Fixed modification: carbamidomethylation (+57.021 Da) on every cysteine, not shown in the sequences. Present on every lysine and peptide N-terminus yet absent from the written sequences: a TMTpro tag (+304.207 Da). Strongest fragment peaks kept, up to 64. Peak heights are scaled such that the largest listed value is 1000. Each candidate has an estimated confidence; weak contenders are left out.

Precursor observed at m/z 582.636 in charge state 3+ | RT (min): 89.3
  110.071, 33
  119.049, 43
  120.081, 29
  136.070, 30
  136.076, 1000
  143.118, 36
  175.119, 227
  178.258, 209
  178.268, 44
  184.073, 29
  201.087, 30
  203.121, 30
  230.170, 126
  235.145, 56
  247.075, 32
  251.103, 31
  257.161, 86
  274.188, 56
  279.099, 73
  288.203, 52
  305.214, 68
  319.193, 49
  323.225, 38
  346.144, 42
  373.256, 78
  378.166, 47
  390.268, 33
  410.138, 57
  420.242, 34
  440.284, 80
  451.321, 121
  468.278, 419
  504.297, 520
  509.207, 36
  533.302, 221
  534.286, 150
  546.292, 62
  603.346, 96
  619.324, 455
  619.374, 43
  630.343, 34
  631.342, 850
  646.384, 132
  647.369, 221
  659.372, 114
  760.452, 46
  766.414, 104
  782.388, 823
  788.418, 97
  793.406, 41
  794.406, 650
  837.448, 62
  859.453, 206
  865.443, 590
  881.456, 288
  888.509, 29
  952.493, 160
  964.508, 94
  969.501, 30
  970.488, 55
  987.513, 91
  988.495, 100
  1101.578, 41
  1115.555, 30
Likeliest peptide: YYYAVYDMVVR
Chance of being right: 0.99
Other contenders: nothing close
Modifications: only the fixed ones | Calculated monoisotopic mass: 1744.8819 Da | Share of listed intensity explained: 72% | Bond coverage: 10 of 10 | Protein match: Laminin subunit beta-1 (Lamb1, P02469) | Location: 258-268 | Observed mass: 1744.886 Da | Order not shown by the fragments: none
Labelled peaks:
y1+	175.12
y2+	274.19
y3+	373.26
y4+	504.30
y5+	619.32
y6+	782.39
y7+	881.46
y8+	952.49
y9+	1115.56
b1+	468.28
b2+	631.34
b3+	794.41
b4+	865.44
b5+	964.51
y2-NH3+	257.16
a1+	440.28
a2+	603.35
a3+	766.41
a4+	837.45
int DM	247.08
int YD-CO	251.10
int YD	279.10
int DMV	346.14
int VYD	378.17
int YDM	410.14
int VYDM	509.21
immonium Y	136.08
tag ion	305.21

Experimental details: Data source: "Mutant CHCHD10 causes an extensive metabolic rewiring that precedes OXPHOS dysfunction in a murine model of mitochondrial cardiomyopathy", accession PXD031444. The sample was sourced from Mus musculus. The sample: material: heart. Protein cleavage by trypsin. Instrument: Orbitrap Fusion Lumos (fragmentation by HCD).